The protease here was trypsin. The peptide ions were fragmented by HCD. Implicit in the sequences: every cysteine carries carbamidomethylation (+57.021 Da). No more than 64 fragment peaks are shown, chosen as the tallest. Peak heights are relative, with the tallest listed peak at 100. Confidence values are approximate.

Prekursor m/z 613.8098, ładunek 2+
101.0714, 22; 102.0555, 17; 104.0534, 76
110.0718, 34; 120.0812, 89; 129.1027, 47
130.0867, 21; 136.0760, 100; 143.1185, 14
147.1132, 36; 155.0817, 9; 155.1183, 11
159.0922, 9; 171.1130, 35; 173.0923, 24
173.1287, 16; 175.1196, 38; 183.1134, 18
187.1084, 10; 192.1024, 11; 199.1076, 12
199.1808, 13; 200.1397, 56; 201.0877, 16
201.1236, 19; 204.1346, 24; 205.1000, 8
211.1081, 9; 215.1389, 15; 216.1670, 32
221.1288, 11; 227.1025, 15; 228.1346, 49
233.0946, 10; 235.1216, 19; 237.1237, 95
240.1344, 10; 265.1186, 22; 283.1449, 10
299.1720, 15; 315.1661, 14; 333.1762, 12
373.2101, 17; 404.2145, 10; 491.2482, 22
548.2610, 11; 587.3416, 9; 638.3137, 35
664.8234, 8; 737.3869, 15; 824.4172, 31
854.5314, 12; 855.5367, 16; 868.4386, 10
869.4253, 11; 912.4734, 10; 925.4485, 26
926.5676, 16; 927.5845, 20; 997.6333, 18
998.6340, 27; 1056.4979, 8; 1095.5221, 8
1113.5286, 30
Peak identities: no ion series assigned
Leading candidate: unassigned